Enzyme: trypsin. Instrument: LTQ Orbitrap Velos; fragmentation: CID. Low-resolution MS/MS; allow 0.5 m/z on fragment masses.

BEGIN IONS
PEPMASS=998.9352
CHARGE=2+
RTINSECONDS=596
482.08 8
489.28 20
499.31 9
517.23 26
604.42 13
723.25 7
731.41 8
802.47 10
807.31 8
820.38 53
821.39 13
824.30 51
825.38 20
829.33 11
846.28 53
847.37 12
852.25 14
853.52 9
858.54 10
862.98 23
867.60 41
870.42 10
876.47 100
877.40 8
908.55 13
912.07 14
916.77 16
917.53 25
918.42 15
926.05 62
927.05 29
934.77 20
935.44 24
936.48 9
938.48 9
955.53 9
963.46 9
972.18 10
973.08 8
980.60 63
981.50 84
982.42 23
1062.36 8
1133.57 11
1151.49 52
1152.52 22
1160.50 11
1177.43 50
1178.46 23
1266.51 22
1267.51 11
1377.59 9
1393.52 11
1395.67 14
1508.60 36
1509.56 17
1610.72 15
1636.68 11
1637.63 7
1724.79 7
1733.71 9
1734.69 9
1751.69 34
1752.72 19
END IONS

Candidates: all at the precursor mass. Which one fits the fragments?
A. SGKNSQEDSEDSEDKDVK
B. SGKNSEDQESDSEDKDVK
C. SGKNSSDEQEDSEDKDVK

It's A: SGKNSQEDSEDSEDKDVK.

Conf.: 0.99
Ion assignments:
- y4, 489.28
- y5, 604.42
- y7, 820.38
- y8, 935.44
- y10, 1151.49
- y11, 1266.51
- y12, 1395.67
- y14, 1610.72
- y15, 1724.79
- y15²⁺, 862.98
- y17²⁺, 955.53
- b7, 731.41
- b8, 846.28
- b10, 1062.36
- b11, 1177.43
- b13, 1393.52
- b14, 1508.60
- b15, 1636.68
- b16, 1751.69
- b16²⁺, 876.47
- b17²⁺, 926.05
- y7-H2O, 802.47
- y12-H2O, 1377.59
- b8-NH3, 829.33
- b11-NH3, 1160.50
- b16-H2O, 1733.71
- y7+i, 821.39
- b8+i, 847.37
- y8+i, 936.48
- y10+i, 1152.52
- b11+i, 1178.46
- y11+i, 1267.51
- b14+i, 1509.56
- b15+i, 1637.63
- b16-H2O+i, 1734.69
- b16+i, 1752.72